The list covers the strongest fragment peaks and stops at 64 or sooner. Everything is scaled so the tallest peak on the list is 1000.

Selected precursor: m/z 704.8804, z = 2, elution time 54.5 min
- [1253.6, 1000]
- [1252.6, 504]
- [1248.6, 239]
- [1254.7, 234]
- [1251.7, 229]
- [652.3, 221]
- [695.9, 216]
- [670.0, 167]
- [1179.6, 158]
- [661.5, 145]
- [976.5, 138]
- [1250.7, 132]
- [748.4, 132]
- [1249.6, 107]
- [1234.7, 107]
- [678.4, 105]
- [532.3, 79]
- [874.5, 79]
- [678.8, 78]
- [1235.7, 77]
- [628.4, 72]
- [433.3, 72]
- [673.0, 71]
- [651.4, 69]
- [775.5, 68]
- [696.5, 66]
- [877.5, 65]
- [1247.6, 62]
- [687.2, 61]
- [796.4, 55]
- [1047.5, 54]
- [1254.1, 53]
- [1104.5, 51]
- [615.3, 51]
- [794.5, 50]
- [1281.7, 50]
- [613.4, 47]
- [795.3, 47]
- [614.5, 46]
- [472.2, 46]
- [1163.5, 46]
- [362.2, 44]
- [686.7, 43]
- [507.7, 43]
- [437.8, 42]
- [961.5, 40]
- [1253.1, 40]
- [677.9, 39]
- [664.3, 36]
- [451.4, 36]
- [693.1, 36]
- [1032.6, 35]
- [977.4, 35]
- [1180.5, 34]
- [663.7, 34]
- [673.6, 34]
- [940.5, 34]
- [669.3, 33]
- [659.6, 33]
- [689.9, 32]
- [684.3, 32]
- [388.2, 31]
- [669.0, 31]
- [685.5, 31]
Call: [TMTpro]-GAVENVSAMAR
Chance of being right: 99%
Modifications: a TMTpro tag on the N-terminus
Theoretical neutral mass: 1407.7465 Da
Bonds covered: 10 of 10
Organism: Streptomyces formicae
Neutral mass: 1407.746 Da
Residues whose order the peaks leave open: none
Fragment assignments: 695.9 = precursor-H2O++, 661.5 = b4, 976.5 = y9, 748.4 = y7, 1234.7 = b10, 532.3 = b3, 874.5 = b6, 1235.7 = b10 isotope, 433.3 = b2, 775.5 = b5, 877.5 = y8, 1047.5 = y10, 1163.5 = b9, 362.2 = b1, 961.5 = b7, 1032.6 = b8, 977.4 = y9 isotope

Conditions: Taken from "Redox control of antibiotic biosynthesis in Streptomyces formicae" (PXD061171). Sample organism: Streptomyces formicae. Conditions of this sample: material: whole-cell biomass; medium: SFM agar; time: 5 days growth. Protease for the digest: trypsin. Mass spectrometer Orbitrap Eclipse, fragmentation CID. Fragments were measured at unit resolution, so match them within 0.5 m/z.